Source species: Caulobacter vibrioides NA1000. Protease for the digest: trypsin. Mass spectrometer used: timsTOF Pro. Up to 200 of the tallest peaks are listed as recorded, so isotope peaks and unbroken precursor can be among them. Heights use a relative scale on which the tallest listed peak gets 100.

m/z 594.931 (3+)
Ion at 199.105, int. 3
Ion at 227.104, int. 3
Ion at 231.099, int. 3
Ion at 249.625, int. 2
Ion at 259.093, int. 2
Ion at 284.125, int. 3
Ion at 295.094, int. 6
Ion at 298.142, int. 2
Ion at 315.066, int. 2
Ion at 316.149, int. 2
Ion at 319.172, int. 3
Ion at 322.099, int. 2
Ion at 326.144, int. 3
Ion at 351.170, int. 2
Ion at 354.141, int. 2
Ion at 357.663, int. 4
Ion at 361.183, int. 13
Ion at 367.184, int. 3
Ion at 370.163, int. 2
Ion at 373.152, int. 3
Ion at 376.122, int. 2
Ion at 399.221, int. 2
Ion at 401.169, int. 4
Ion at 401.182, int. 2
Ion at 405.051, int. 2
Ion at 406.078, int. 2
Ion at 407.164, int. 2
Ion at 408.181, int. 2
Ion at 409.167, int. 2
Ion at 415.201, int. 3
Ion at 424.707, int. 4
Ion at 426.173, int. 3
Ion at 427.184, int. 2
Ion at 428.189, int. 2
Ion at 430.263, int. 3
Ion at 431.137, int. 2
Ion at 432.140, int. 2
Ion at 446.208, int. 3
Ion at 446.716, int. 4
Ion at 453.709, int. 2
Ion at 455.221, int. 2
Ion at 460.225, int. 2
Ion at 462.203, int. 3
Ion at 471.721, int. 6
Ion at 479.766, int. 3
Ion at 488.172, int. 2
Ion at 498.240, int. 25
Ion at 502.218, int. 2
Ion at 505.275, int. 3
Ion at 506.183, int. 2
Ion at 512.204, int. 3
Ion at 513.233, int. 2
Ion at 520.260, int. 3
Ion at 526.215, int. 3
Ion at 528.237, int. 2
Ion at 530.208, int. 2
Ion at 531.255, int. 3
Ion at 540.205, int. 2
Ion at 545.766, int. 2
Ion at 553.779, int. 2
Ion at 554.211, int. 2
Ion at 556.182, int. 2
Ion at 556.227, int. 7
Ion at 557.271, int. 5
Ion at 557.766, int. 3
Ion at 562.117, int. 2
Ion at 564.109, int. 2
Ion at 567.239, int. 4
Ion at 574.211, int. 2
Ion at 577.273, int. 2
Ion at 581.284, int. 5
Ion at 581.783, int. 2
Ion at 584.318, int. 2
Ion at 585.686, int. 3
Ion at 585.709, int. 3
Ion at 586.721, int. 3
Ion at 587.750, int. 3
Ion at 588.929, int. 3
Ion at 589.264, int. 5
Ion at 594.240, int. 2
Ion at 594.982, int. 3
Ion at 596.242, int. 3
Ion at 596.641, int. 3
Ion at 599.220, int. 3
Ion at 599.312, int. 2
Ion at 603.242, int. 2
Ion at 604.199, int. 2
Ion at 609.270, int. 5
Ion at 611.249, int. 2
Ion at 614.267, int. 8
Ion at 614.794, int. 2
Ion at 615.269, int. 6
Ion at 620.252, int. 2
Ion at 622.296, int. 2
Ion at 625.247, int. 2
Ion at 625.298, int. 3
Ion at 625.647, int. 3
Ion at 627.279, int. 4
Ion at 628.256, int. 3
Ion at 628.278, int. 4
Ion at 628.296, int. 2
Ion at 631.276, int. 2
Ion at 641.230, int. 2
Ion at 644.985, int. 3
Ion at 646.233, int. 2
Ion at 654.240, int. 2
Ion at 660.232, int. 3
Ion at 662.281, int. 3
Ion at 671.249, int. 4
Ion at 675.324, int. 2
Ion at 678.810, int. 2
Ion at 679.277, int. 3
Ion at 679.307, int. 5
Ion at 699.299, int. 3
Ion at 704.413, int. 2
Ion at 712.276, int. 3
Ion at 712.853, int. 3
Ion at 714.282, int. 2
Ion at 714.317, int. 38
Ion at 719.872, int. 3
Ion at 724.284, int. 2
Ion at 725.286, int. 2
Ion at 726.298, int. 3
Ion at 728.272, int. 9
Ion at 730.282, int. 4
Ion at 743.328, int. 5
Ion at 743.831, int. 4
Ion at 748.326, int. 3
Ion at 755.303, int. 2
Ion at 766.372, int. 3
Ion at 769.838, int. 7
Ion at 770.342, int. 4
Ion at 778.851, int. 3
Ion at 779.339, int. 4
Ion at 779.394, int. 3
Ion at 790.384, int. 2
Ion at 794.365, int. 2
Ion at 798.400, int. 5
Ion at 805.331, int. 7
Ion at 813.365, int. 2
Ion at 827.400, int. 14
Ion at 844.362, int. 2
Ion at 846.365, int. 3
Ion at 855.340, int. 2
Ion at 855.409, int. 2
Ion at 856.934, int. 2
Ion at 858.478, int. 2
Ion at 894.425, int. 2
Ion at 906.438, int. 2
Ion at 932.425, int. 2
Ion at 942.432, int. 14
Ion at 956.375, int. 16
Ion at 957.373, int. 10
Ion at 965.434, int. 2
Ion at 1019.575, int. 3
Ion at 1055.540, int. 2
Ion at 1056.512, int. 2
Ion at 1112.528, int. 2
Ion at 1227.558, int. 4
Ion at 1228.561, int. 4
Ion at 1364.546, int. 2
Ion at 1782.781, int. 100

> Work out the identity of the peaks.
361.183: y3; 498.240: y4; 249.625: y4^2; 627.279: y5; 714.317: y6; 357.663: y6^2; 827.400: y7; 942.432: y8; 471.721: y8^2; 1112.528: y10; 1227.558: y11; 678.810: y12^2; 743.328: y13^2; 778.851: y14^2; 227.104: b2; 298.142: b3; 427.184: b4; 556.227: b5; 671.249: b6; 728.272: b7; 956.375: b9; 609.270: y5-H2O; 769.838: y14-H2O^2; 409.167: b4-H2O; 199.105: a2; 588.929: p-H2O^3; 589.264: p-NH3^3; 1782.781: p; 316.149: int. DIS; 354.141: int. SEH; 399.221: int. GLDI; 401.169: int. DGLD; 743.831: y13^2 M+1; 770.342: y14-H2O^2 M+1; 957.373: b9 M+1; 1228.561: y11 M+1

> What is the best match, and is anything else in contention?
PEAEEDGLDISEHGER [99%]

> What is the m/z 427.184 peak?
You are looking at b4 at m/z 427.184, which corresponds to the first 4 residues (PEAE), charge 1+.